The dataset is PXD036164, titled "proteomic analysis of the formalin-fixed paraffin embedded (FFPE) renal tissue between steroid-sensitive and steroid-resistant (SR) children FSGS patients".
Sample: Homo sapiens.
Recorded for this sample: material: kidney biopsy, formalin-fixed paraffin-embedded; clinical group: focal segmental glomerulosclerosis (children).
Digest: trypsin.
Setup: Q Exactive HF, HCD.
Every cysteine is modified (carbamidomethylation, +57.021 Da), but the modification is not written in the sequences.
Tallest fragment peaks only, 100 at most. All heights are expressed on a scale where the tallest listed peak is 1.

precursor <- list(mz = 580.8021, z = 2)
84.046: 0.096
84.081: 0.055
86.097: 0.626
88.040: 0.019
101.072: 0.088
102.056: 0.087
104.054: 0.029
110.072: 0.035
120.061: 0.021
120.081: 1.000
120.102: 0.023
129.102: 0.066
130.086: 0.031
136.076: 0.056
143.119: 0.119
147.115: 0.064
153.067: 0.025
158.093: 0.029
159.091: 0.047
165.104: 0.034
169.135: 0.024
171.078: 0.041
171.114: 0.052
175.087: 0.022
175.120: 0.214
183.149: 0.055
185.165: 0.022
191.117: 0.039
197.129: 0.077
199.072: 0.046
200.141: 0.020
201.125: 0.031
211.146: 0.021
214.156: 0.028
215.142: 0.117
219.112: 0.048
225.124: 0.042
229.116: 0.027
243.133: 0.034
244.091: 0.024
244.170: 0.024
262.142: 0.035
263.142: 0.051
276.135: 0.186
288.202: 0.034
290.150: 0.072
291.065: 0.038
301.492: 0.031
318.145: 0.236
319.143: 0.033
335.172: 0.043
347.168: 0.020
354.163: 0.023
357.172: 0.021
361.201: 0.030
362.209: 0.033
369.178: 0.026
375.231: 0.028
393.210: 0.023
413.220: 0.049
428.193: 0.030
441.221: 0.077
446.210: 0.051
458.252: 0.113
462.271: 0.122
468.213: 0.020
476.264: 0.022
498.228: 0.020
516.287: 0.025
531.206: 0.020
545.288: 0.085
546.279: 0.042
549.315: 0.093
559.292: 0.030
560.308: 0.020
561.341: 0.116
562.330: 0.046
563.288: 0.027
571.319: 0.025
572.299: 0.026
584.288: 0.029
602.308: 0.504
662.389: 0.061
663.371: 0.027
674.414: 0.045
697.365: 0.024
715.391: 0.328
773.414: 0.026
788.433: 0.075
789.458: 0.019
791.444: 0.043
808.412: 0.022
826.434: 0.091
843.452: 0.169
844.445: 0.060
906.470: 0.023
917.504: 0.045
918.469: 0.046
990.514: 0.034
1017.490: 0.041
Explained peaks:
- 84.046: imm. Q-NH3
- 86.097: imm. L/I
- 101.072: imm. Q
- 120.081: imm. F
- 143.119: internal LG-CO
- 153.067: b2-H2O
- 158.093: y1-NH3
- 159.091: imm. W
- 171.078: b2
- 171.114: internal LG
- 175.120: y1
- 191.117: internal AF-CO
- 219.112: internal AF
- 276.135: internal FQ
- 290.150: a3
- 318.145: b3
- 361.201: y2
- 413.220: y7-H2O²⁺
- 428.193: b4-H2O
- 441.221: y3-NH3
- 446.210: b4
- 458.252: y3
- 545.288: y4
- 559.292: b5
- 584.288: y5-H2O
- 602.308: y5
- 715.391: y6
- 826.434: y7-NH3
- 843.452: y7
- 990.514: y8
Peptide matches:
1) (fo)-AAFQLGSPWR 85%
2) something else 15%
Formula: C54H77N15O14
Mass error: +10.5 ppm
Protein's organism: Homo sapiens
Precursor neutral mass: 1159.590 Da
Order taken from the database: A1-A2